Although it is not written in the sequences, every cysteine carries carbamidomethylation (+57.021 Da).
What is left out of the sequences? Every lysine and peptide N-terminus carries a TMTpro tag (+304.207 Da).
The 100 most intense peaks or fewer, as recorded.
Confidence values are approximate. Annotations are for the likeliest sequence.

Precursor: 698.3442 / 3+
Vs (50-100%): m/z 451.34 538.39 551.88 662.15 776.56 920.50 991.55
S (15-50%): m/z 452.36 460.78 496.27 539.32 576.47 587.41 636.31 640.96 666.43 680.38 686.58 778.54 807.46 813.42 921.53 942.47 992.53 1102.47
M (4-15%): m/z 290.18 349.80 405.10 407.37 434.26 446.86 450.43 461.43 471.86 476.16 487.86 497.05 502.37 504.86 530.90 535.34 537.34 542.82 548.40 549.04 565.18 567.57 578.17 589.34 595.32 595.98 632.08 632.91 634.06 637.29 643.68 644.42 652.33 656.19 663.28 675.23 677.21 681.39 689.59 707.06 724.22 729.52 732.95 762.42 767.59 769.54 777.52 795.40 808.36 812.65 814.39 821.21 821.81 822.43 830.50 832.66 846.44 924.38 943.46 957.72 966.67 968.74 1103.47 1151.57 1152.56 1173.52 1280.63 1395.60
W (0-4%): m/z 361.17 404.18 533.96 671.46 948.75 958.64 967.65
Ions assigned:
y3 2+	349.80
b1	434.26
y1	451.34
y1 isotope	452.36
b6 2+	460.78
y5 2+	471.86
b7 2+	496.27
b2	535.34
y2	538.39
y2 isotope	539.32
y6-H2O 2+	542.82
y6 2+	551.88
b8 2+	576.47
y7 2+	587.41
b3	636.31
b3 isotope	637.29
b9 2+	640.96
y3-H2O	680.38
y10 2+	729.52
b11-H2O 2+	769.54
b11 2+	778.54
y4-H2O	795.40
b5	807.46
b5 isotope	808.36
y4	813.42
y4 isotope	814.39
y12 2+	830.50
b6	920.50
b6 isotope	921.53
y5	942.47
y5 isotope	943.46
b7	991.55
b7 isotope	992.53
y6	1102.47
y6 isotope	1103.47
b8	1151.57
b8 isotope	1152.56
y7	1173.52
b9	1280.63
b10	1395.60
Best match: ETTGNIACEDCSK (firm)
Molecular formula: C72[13C]14H143N19[15N]4O32S2
Matched intensity: 63%
Backbone bonds with an ion: 11 of 12
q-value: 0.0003
Source protein: Voltage-dependent calcium channel subunit alpha-2/delta-3 (Cacna2d3, Q8CFG5)
Protein positions: 978-990
Measured neutral mass: 2092.011 Da
Residues whose order the peaks leave open: G4-N5

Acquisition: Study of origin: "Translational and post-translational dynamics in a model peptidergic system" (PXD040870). The origin of the sample is Rattus norvegicus. Experimental condition: strain: Sprague Dawley; material: supraoptic nucleus (neuronal cell bodies); group: treatments mixed within TMT plex: control and 48 h water deprivation; fraction: 13. The proteins were cleaved with trypsin. Fragmentation was carried out by CID, with Orbitrap Fusion Lumos as the instrument. Fragment m/z values are accurate only to about 0.5.